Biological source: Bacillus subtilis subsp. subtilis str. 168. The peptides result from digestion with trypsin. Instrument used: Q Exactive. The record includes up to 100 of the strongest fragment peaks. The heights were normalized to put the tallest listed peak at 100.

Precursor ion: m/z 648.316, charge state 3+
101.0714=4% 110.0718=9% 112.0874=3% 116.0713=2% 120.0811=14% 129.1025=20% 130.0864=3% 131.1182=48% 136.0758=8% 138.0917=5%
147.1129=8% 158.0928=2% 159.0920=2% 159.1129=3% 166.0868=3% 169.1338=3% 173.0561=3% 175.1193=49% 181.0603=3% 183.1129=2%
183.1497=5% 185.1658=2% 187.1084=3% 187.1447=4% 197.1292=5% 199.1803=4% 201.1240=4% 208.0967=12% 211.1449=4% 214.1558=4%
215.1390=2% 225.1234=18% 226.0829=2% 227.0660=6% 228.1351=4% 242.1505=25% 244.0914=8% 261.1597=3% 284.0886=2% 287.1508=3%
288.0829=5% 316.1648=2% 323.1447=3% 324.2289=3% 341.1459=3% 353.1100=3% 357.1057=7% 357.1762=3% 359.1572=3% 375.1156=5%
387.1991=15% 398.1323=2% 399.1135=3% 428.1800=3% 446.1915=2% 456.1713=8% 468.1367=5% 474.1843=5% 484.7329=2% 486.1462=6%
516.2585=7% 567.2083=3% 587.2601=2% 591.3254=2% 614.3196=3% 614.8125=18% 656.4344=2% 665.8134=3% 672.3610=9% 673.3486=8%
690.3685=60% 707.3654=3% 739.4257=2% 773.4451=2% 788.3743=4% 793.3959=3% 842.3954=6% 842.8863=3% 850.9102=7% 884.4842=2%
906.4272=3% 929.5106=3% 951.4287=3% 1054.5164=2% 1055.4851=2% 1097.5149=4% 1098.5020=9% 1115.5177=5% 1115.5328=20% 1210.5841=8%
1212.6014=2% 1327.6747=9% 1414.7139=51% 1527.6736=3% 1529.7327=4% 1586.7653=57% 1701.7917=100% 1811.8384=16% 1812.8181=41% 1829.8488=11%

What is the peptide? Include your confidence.
IQDGDSVIFYN(+0.98)FRPDR - almost certain, 99%

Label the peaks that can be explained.
1701.7917 y14 | 690.3685 y5 | 1586.7653 y13 | 1414.7139 y11 | 175.1193 y1 | 1812.8181 y15-NH3 | 242.1505 b2 | 1115.5328 y8 | 614.8125 y9²⁺ | 225.1234 b2-NH3 | 1811.8384 y15-H2O | 387.1991 y3 | 120.0811 imm. F | 1829.8488 y15 | 1098.5020 y8-NH3 | 1327.6747 y10 | 672.3610 y5-H2O | 244.0914 int. QD | 136.0758 imm. Y | 673.3486 y5-NH3 | 516.2585 int. N(+0.98)FRP | 842.3954 y14-H2O²⁺ | 288.0829 int. DGD | 375.1156 int. DGDS | 214.1558 a2 | 788.3743 y6-NH3 | 101.0714 imm. Q | 1529.7327 y12 | 1097.5149 y8-H2O | 906.4272 y15-H2O²⁺ | 159.1129 int. SV-CO | 359.1572 int. GDSV | 112.0874 imm. R-NH3 | 187.1084 int. SV | 951.4287 y7-NH3 | 173.0561 int. DG | 357.1762 b3 | 261.1597 int. IF | 842.8863 y14-NH3²⁺ | 484.7329 y7²⁺ | 158.0928 y1-NH3

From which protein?
2,3-bisphosphoglycerate-independent phosphoglycerate mutase (gpmI, P39773), residues 249 to 264.

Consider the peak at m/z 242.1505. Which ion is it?
The peak at m/z 242.1505 belongs to b2, i.e. the first 2 residues (IQ), charge 1+.

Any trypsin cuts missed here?
The peptide contains none.